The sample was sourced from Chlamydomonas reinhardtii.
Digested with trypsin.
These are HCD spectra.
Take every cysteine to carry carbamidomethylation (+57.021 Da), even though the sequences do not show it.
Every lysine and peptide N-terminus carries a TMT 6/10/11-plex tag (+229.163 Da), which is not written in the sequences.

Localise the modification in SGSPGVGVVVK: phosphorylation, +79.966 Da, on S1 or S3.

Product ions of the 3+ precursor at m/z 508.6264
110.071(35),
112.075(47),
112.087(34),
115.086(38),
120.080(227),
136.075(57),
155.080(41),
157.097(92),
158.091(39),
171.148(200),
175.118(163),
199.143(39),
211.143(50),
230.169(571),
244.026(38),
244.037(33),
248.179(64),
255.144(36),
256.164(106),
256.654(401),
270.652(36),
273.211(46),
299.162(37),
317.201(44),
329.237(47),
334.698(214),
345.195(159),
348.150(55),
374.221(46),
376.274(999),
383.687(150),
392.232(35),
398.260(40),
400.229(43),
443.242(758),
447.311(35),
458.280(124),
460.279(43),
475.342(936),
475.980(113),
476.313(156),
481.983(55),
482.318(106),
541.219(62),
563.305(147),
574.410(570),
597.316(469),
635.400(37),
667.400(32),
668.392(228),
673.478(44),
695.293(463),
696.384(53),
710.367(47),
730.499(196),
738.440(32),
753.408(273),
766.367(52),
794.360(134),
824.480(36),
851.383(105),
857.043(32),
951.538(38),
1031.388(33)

The site that agrees with b1 at 317.201 and b2 at 374.221 is S3 and not S1. The site is S3, that is, SGS(ph)PGVGVVVK.

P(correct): 0.99
Peak assignments: {"y1": 376.27, "y2": 475.34, "y3": 574.41, "y4": 673.48, "y5": 730.50, "b1": 317.20, "b2": 374.22, "b3": 541.22, "b5": 695.29, "b6": 794.36, "b7": 851.38, "b3-H3PO4": 443.24, "b5-H3PO4": 597.32, "b6-H3PO4": 696.38, "b7-H3PO4": 753.41, "b9-H3PO4": 951.54, "a6": 766.37, "int. PG": 155.08, "int. GV": 157.10, "int. VV-CO": 171.15, "int. VV": 199.14, "int. VGV": 256.16, "cleaved tag": 230.17}